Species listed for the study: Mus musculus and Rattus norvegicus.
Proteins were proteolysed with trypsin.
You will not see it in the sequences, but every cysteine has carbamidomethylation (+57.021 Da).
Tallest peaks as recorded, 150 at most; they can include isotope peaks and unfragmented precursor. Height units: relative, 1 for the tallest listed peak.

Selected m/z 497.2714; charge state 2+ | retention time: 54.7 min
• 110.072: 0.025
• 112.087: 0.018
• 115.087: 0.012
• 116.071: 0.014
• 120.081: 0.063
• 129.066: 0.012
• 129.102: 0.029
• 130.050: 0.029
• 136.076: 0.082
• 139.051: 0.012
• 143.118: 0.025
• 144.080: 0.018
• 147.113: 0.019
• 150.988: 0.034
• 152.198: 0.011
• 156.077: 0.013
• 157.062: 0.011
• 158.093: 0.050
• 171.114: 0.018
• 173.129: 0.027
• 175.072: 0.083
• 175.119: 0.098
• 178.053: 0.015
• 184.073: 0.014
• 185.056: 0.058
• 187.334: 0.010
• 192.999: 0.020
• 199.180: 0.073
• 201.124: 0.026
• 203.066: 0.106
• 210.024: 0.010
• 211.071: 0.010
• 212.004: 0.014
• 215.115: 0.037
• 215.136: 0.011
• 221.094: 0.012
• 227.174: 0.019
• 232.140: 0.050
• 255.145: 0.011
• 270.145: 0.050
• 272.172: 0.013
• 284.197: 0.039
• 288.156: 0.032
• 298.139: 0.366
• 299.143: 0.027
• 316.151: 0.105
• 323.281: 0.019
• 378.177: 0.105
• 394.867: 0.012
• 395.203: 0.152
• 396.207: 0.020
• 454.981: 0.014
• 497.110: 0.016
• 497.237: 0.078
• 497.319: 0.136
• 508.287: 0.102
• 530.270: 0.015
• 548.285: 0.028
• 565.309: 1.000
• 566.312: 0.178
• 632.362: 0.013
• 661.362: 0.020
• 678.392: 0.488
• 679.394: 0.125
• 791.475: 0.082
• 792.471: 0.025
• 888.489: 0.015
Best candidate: DSLLGIYGR (almost certain)
Modified residues: none
Formula: C44H72N12O14
Monoisotopic mass: 992.5291 Da
Error: -0.9 ppm
Share of listed intensity explained: 82%
Backbone bonds with an ion: 7 of 8
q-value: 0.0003
Measured neutral mass: 992.528 Da
Residues the ladder does not order: D1-S2
Labelled peaks:
175.119: y1
232.140: y2
395.203: y3
508.287: y4
565.309: y5
678.392: y6
791.475: y7
203.066: b2
316.151: b3
158.093: y1-NH3
215.115: y2-NH3
378.177: y3-NH3
548.285: y5-NH3
661.362: y6-NH3
185.056: b2-H2O
298.139: b3-H2O
175.072: a2
288.156: a3
143.118: internal-LG-CO
171.114: internal-LG
173.129: internal-SL-CO
199.180: internal-LL-CO
201.124: internal-SL
221.094: internal-YG
227.174: internal-LL
284.197: internal-LLG
112.087: R-NH3 immonium
136.076: Y immonium
299.143: b3-H2O+i
396.207: y3+i
566.312: y5+i
679.394: y6+i
792.471: y7+i